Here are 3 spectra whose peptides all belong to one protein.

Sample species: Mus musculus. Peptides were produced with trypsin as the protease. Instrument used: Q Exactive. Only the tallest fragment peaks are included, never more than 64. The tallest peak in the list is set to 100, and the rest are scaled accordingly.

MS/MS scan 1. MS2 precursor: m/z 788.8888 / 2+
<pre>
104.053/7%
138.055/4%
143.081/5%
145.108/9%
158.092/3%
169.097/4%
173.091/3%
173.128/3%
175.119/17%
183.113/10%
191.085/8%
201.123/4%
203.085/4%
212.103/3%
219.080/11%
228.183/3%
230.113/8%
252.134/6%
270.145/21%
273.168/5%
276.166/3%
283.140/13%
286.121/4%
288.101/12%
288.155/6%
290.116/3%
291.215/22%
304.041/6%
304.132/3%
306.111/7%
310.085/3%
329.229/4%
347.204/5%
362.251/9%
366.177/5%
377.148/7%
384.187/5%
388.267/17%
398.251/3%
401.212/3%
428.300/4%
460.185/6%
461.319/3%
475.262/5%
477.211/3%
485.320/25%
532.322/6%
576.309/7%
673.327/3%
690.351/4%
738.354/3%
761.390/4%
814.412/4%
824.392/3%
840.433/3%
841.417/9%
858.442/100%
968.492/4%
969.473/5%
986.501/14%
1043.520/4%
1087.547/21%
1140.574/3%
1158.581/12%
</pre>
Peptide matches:
* ISSMATQPANTQATR (prob. 99%)
Annotated peaks: 104.053 -> imm M | 158.092 -> y1-NH3 | 169.097 -> int PA | 173.091 -> int AT | 173.128 -> a2 | 175.119 -> y1 | 183.113 -> b2-H2O | 191.085 -> int SM-CO | 201.123 -> b2 | 203.085 -> int MA | 212.103 -> int TQ-H2O | 219.080 -> int SM | 230.113 -> int TQ | 270.145 -> b3-H2O | 276.166 -> y2 | 283.140 -> int PAN | 286.121 -> int MAT-H2O | 288.101 -> int SSM-H2O | 288.155 -> b3 | 290.116 -> int SMA | 304.132 -> int MAT | 306.111 -> int SSM | 347.204 -> y3 | 377.148 -> int SSMA | 384.187 -> int PANT | 475.262 -> y4 | 576.309 -> y5 | 673.327 -> y6-NH3 | 690.351 -> y6 | 761.390 -> y7 | 840.433 -> y8-H2O | 841.417 -> y8-NH3 | 858.442 -> y8 | 968.492 -> y9-H2O | 969.473 -> y9-NH3 | 986.501 -> y9 | 1087.547 -> y10 | 1140.574 -> y11-H2O | 1158.581 -> y11

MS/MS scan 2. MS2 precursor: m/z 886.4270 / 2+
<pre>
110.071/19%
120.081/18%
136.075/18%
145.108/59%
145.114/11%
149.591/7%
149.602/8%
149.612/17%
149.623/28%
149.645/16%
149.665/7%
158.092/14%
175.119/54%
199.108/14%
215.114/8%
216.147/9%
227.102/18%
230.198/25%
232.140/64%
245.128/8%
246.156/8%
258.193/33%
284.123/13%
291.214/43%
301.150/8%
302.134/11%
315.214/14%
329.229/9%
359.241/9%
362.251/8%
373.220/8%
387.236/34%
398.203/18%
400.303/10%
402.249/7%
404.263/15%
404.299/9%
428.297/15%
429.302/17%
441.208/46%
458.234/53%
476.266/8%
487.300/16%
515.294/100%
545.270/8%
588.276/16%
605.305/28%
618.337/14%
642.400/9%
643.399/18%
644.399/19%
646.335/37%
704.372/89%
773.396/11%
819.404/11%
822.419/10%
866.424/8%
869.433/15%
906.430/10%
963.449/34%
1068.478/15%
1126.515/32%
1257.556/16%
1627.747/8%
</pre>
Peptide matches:
* [+144.1021]-LEQMYGSN[+0.9840]VFPEGR (prob. 99%)
Annotated peaks: 120.081 -> imm F | 136.075 -> imm Y | 145.108 -> intact tag | 158.092 -> y1-NH3 | 175.119 -> y1 | 199.108 -> int PE-CO | 215.114 -> y2-NH3 | 227.102 -> int PE | 230.198 -> a1 | 232.140 -> y2 | 245.128 -> int FP | 258.193 -> b1 | 284.123 -> int PEG | 302.134 -> int SN[+0.9840]V | 359.241 -> a2 | 387.236 -> b2 | 441.208 -> y4-NH3 | 458.234 -> y4 | 487.300 -> a3 | 515.294 -> b3 | 588.276 -> y5-NH3 | 605.305 -> y5 | 618.337 -> a4 | 646.335 -> b4 | 704.372 -> y6 | 819.404 -> y7 | 866.424 -> b6 | 906.430 -> y8 | 963.449 -> y9 | 1068.478 -> b8 | 1126.515 -> y10 | 1257.556 -> y11

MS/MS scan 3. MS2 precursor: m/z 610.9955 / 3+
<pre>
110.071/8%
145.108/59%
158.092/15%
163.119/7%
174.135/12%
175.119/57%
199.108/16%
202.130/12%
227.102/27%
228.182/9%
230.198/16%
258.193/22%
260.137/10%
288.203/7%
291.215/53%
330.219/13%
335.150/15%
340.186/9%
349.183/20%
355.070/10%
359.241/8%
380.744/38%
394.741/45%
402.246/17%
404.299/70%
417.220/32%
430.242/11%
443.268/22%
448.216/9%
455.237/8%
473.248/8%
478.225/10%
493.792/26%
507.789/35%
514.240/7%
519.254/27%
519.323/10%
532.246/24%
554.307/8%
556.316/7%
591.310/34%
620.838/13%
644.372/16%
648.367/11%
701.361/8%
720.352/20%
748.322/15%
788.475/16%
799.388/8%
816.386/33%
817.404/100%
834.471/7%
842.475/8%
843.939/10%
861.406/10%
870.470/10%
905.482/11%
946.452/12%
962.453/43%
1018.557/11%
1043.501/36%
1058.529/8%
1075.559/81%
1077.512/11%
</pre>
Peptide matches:
* [+144.1021]-IEK[+144.1021]EPEPELESSR (prob. 99%)
Annotated peaks: 145.108 -> intact tag | 158.092 -> y1-NH3 | 175.119 -> y1 | 230.198 -> a1 | 258.193 -> b1 | 330.219 -> b3^2 | 340.186 -> int PEL | 349.183 -> y3 | 359.241 -> a2 | 394.741 -> b4^2 | 443.268 -> b5^2 | 478.225 -> y4 | 507.789 -> b6^2 | 556.316 -> b7^2 | 591.310 -> y5 | 620.838 -> b8^2 | 720.352 -> y6 | 788.475 -> b4 | 799.388 -> y7-H2O | 817.404 -> y7 | 946.452 -> y8 | 1043.501 -> y9

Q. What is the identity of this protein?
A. Sperm equatorial segment protein 1 (Spesp1, Q9D5A0).

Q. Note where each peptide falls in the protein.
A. IEKEPEPELESSR (140-152), ISSMATQPANTQATR (197-211), LEQMYGSNVFPEGR (308-321).

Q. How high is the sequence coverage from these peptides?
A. Sequence coverage is 11% (42 of 399 residues).